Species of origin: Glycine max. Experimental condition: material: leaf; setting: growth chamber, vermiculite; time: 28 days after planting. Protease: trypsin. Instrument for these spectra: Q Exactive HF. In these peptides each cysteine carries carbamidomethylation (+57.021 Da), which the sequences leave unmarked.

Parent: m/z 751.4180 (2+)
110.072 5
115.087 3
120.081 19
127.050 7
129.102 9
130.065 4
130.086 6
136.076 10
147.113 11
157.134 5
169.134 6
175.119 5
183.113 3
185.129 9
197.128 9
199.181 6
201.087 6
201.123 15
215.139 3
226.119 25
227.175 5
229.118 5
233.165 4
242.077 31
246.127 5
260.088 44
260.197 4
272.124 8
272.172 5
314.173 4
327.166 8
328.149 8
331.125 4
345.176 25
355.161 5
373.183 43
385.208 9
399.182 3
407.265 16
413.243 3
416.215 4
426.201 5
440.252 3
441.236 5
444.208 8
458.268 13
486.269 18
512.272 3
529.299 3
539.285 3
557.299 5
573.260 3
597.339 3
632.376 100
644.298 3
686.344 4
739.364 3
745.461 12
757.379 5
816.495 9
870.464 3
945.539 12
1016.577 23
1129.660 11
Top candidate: GSDILAEAIPQFIK, probability 0.99
Chemical formula: C69H112N16O21 | Explained intensity: 69% | Cleavages seen: 10 of 13 | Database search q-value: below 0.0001 | Observed mass: 1500.821 Da | Order not shown by the fragments: G1-D3, P10-Q11
Ions assigned: 120.081 imm. F, 127.050 b2-H2O, 129.102 y1-H2O, 130.086 y1-NH3, 147.113 y1, 157.134 int. LA-CO, 185.129 int. LA, 199.181 int. IL-CO, 201.087 int. AE, 201.123 int. DI-CO, 226.119 int. PQ, 227.175 int. IL, 229.118 int. DI, 242.077 b3-H2O, 260.088 b3, 260.197 y2, 272.124 int. AEA, 314.173 int. LAE, 355.161 b4-H2O, 385.208 int. LAEA, 407.265 y3, 413.243 int. DILA, 486.269 int. IPQF, 529.299 a6, 539.285 b6-H2O, 557.299 b6, 632.376 y5, 739.364 b8-H2O, 745.461 y6, 757.379 b8, 816.495 y7, 870.464 b9, 945.539 y8, 1016.577 y9, 1129.660 y10